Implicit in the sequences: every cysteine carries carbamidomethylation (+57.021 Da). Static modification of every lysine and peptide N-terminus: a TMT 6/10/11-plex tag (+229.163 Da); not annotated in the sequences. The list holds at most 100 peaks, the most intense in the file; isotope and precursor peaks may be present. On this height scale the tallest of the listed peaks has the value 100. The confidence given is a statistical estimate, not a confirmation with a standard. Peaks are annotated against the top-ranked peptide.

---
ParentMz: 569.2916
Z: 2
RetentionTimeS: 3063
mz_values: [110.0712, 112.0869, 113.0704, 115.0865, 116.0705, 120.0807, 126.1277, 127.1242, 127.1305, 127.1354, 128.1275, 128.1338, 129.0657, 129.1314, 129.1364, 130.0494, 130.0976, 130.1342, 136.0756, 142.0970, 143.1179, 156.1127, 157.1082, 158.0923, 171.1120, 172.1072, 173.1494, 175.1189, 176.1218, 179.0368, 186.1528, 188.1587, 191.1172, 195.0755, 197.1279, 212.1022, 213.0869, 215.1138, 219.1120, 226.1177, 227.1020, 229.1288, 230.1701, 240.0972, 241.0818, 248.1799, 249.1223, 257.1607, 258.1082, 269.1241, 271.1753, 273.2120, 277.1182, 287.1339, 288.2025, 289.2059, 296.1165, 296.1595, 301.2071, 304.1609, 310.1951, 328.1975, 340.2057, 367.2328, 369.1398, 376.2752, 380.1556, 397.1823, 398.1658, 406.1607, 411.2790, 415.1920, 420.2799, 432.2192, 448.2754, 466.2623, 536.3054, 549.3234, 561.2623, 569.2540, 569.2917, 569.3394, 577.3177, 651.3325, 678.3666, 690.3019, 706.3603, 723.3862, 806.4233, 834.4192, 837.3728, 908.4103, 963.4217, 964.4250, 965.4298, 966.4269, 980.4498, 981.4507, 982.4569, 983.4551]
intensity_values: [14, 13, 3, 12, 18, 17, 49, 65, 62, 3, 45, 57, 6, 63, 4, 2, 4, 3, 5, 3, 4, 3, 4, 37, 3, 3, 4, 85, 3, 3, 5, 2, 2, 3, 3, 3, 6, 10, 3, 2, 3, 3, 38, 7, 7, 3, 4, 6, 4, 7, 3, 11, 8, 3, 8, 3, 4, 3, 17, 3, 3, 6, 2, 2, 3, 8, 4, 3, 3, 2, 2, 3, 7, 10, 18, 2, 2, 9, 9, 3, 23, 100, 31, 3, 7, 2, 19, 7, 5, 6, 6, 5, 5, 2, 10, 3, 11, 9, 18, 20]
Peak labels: [(175.1189, "y1 +R"), (304.1609, "y2 +E"), (432.2192, "y3 +Q"), (561.2623, "y4 +E"), (690.3019, "y5 +E"), (837.3728, "y6 +F"), (301.2071, "b1 +A"), (448.2754, "b2 +F"), (577.3177, "b3 +E"), (706.3603, "b4 +E"), (834.4192, "b5 +Q"), (157.1082, "y1-H2O"), (158.0923, "y1-NH3"), (287.1339, "y2-NH3"), (415.1920, "y3-NH3"), (273.2120, "a1"), (420.2799, "a2"), (549.3234, "a3"), (678.3666, "a4"), (806.4233, "a5"), (569.2917, "precursor^2"), (240.0972, "internal-EQ-H2O"), (249.1223, "internal-FE-CO"), (258.1082, "internal-EQ"), (277.1182, "internal-FE"), (406.1607, "internal-FEE"), (112.0869, "immonium R-NH3"), (120.0807, "immonium F"), (230.1701, "whole tag"), (126.1277, "tag reporter"), (127.1242, "tag reporter"), (127.1305, "tag reporter"), (127.1354, "tag reporter"), (128.1275, "tag reporter"), (128.1338, "tag reporter"), (129.1314, "tag reporter"), (129.1364, "tag reporter"), (130.1342, "tag reporter"), (176.1218, "y1+i")]
Candidates, best first:
1. AFEEQER: near certain, 99%
Molecular formula: C46[13C]4H77N12[15N]O17
Theoretical neutral mass: 1136.5665 Da
Precursor mass error: +1.9 ppm
Share of listed intensity explained: 65%
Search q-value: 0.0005
Neutral mass: 1136.569 Da

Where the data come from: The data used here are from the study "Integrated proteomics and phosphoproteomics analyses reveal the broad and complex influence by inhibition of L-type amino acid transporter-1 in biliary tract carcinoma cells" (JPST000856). Biological source: Homo sapiens. The sample: strain: KKU-055; material: biliary tract cancer cells; extract: whole proteome. Proteolytic enzyme: trypsin. Instrument: Q Exactive.